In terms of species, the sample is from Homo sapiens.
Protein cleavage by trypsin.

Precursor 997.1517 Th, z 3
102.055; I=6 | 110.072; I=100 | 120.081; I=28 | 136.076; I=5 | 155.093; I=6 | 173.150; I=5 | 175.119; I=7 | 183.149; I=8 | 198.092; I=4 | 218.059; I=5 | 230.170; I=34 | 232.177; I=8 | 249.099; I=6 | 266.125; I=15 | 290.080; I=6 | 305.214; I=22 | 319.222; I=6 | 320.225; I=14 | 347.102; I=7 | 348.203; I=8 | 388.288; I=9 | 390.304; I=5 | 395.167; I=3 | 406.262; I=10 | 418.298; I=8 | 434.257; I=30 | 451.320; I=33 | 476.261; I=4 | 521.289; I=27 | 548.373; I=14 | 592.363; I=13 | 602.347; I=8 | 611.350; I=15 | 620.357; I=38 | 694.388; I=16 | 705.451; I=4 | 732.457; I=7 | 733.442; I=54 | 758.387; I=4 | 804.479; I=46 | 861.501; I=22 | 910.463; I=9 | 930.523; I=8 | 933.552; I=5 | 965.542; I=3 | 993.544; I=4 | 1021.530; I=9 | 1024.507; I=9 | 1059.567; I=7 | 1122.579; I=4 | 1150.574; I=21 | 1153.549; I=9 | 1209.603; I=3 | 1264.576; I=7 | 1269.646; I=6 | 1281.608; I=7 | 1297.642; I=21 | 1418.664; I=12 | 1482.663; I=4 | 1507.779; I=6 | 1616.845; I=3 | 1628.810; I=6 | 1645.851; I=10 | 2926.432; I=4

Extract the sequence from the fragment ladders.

Taking the precursor at m/z 997.1517 with its charge of 3+, we get a neutral mass of 2988.433 Da.

y ions in order from the C-terminus, measured from water plus a proton (19.018):
y1 451.320: +432.302 = K(+304.21)
y2 611.350: +160.030 = C(+57.02)
y3 758.387: +147.037 = M(+15.99)
y? 1482.663: +724.276 = residues not identified by this step
How far from the last y ion to MH+? 1506.78 = residues not identified by this step

Here is the b series, read from the N-terminus and starting from a proton (1.007):
b1 434.257: +433.250 = E with the terminal +304.21
b2 521.289: +87.032 = S
b3 620.357: +99.068 = V
b4 733.442: +113.085 = L/I
b5 804.479: +71.037 = A
b6 861.501: +57.022 = G
b7 1021.530: +160.029 = C(+57.02)
b8 1150.574: +129.044 = E
b9 1297.642: +147.068 = F
b11 1507.779: +210.137 = tentatively L/I + P, order unknown

What the steps support is (tmtpro)-ESVLAGC(cam)EF[210.137 Da][724.276 Da]M(ox)C(cam)K(tmtpro); they leave the rest open. Leu and Ile weigh the same, so both are written L.

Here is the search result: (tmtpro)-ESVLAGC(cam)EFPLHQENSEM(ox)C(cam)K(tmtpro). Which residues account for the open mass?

PL accounts for the 210.137 gap (calc. 210.137).
HQENSE accounts for the 724.276 gap (calc. 724.278).
Calculated mass 2988.428 Da; observed 2988.433 Da.

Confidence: confident
Matched peaks: imm. E at 102.055, imm. H at 110.072, imm. F at 120.081, int(GC(cam)) at 218.059, int(HQ) at 266.125, int(C(cam)E) at 290.080, whole tag at 305.214, int(GC(cam)E) at 347.102, int(PLH) at 348.203, int(HQE) at 395.167, a1 at 406.262, b1 at 434.257, y1 at 451.320, int(PLHQ) at 476.261, b2 at 521.289, a3 at 592.363, b3-H2O at 602.347, y2 at 611.350, b3 at 620.357, y3-CH4SO at 694.388, a4 at 705.451, b4 at 733.442, y3 at 758.387, b5 at 804.479, b6 at 861.501, y5-CH4SO at 910.463, b7 at 1021.530, y6-CH4SO at 1024.507, a8 at 1122.579, b8 at 1150.574, y7-CH4SO at 1153.549, a9 at 1269.646, y8-CH4SO at 1281.608, b9 at 1297.642, y9-CH4SO at 1418.664, y9 at 1482.663, b11 at 1507.779, y11-CH4SO at 1628.810